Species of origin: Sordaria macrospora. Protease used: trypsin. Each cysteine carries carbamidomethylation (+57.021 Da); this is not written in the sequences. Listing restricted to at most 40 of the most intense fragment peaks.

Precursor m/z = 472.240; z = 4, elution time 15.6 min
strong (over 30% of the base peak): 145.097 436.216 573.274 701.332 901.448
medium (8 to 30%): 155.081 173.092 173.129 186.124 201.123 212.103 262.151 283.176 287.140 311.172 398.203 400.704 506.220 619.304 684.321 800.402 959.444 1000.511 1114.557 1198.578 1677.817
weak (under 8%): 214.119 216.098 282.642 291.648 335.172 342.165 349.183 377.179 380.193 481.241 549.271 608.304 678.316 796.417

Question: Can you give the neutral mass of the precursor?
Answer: The m/z less the proton mass (1.00728), all multiplied by 4, is 1884.931 Da.

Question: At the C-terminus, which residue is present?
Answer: Arginine, symbol R.

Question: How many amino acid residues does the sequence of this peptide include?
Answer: Residue count: 19.

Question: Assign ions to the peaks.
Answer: 262.151 = y2 +SR; 349.183 = y3 +S; 436.216 = y4 +S; 573.274 = y5 +H; 287.140 = y5++; 701.332 = y6 +Q; 800.402 = y7 +V; 400.704 = y7++; 901.448 = y8 +T; 1000.511 = y9 +V; 1114.557 = y10 +N; 608.304 = y11++ +T; 173.092 = b2 +TA; 342.165 = y6-H2O++; 549.271 = y10-NH3++; 1198.578 = y11-NH3; 155.081 = b2-H2O; 145.097 = a2; 173.129 = int VT-CO; 186.124 = int NV-CO; 201.123 = int VT; 212.103 = int PGG; 214.119 = int NV; 216.098 = int TN; 311.172 = int PGGV; 398.203 = int PGGVS

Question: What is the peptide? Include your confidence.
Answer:
1. TAPGGVSTTNVTVQHSSSR - very strong, 99%
Probably mixed in: VEKVPGGEIEDSR/3 at m/z 472.24, with 377.179 = y3; 506.220 = y4; 619.304 = y5; 796.417 = b8; 959.444 = y9